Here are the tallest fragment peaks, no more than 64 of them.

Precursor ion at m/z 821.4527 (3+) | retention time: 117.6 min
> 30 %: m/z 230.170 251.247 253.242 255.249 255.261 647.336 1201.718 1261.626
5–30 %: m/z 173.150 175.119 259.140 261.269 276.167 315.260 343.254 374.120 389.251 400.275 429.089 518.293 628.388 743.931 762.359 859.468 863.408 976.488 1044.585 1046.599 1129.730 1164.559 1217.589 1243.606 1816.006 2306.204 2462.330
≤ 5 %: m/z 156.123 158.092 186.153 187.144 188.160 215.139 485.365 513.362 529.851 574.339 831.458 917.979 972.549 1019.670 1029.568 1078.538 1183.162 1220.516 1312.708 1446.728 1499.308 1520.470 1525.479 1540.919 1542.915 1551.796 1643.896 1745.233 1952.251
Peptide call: (tmt)-LGIDK(tmt)TDPSTLTDEEITR (prob. 99%)
Elemental formula: C100[13C]8H182N24[15N]2O38
Monoisotopic mass: 2461.3317 Da
Mass error: +1.8 ppm
Bond coverage: 13 of 17
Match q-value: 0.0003
Order not shown by the fragments: K5-D7, P8-T10
Explained peaks:
- 158.09: y1-17
- 175.12: y1
- 187.14: TL-28 internal
- 215.14: TL internal
- 230.17: tag ion
- 259.14: y2-17
- 276.17: y2
- 315.26: a1
- 343.25: b1
- 374.12: DEE internal
- 389.25: y3
- 400.28: b2
- 485.37: a3
- 513.36: b3
- 518.29: y4
- 574.34: DK(tmt)T internal
- 628.39: b4
- 647.34: y5
- 743.93: b10^2
- 762.36: y6
- 863.41: y7
- 917.98: y14^2
- 976.49: y8
- 1201.72: b7
- 1243.61: y11-18
- 1261.63: y11
- 1816.01: b13
- 2462.33: prec

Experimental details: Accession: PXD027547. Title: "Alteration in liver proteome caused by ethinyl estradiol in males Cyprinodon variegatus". The sample under study is from Cyprinodon variegatus. Sample details: run type: fraction series; material: liver; sex: male; TMT mix: 5 ethinyl estradiol 100 ng/L pools and 5 solvent control (DMSO) pools; time: 7 days exposure. The digestion used trypsin. Spectra were acquired on LTQ Orbitrap Elite.